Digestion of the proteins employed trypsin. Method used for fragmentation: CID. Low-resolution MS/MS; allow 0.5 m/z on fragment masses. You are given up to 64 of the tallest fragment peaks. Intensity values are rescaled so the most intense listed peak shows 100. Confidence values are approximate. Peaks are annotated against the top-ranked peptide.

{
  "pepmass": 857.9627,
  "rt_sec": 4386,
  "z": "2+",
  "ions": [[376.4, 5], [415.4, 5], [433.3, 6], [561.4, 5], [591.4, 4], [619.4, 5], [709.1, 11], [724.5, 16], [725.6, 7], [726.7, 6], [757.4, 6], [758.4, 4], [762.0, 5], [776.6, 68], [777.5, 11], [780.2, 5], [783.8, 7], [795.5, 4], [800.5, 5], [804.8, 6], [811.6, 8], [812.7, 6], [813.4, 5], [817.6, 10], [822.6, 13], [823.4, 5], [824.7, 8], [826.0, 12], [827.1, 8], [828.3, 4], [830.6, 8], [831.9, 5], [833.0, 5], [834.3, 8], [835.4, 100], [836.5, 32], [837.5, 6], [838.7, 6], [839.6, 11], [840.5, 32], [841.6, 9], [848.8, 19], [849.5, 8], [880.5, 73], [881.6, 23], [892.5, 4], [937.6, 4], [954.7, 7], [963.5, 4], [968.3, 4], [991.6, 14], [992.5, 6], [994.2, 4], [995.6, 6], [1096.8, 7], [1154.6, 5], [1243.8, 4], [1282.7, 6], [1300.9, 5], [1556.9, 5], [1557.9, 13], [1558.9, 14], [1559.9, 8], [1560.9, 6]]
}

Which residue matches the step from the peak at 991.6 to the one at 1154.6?
The gap equals 163.0 and corresponds to tyrosine (Y), which has a residue mass of 163.1.

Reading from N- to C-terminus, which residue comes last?
Lysine, K.

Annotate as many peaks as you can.
| m/z | ion |
|---|---|
| 376.4 | y1 +K(+229.16) |
| 433.3 | y2 +G |
| 561.4 | y3 +Q |
| 724.5 | y4 +Y |
| 880.5 | y6 +GV |
| 995.6 | y7 +D |
| 1096.8 | y8 +T |
| 1243.8 | y9 +F |
| 1300.9 | y10 +G |
| 619.4 | b4 |
| 835.4 | b6 +TD |
| 892.5 | b7 +G |
| 991.6 | b8 +V |
| 1154.6 | b9 +Y |
| 817.6 | b6-H2O |
| 591.4 | a4 |
| 848.8 | precursor-H2O++ |
| 725.6 | y4 13C |
| 836.5 | b6 13C |
| 881.6 | y6 13C |
| 992.5 | b8 13C |

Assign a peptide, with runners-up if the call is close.
(+229.16)-GQGFTDGVYQGK(+229.16)
Confidence: 99%

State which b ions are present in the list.
b4, b6, b7, b8 and b9.

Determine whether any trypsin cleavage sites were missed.
None were missed.

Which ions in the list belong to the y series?
y1, y2, y3, y4, y6, y7, y8, y9 and y10.